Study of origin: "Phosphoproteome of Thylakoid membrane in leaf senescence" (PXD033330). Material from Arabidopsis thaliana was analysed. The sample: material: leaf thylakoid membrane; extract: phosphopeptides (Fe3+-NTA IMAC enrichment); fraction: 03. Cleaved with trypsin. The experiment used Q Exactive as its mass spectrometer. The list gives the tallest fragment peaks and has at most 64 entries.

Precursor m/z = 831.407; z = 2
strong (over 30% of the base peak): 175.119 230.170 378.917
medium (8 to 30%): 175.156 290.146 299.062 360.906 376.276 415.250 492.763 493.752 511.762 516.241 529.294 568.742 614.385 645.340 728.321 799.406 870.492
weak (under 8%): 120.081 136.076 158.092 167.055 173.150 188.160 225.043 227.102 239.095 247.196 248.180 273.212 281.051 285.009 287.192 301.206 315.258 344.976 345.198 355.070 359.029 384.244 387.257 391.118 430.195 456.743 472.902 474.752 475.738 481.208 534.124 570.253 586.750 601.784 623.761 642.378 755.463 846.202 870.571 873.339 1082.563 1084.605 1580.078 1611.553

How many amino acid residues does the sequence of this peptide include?
12 residues in total.

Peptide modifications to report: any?
Yes: a TMT 6/10/11-plex tag on the N-terminus and oxidation on M7.

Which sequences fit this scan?
1. [TMT6plex]-GQNLLDM[Oxidation]EPEDR - confident

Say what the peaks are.
175.119 is y1, 290.146 is y2, 516.241 is y4, 287.192 is b1, 415.250 is b2, 529.294 is b3, 642.378 is b4, 755.463 is b5, 870.492 is b6, 158.092 is y1-17, 728.321 is y6-64, 1082.563 is b8-64, 387.257 is a2, 614.385 is a4, 799.406 is prec-64^2, 230.170 is intact tag

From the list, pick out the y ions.
y1, y2 and y4.

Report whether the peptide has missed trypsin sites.
No, none.

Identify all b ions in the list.
b1, b2, b3, b4, b5 and b6.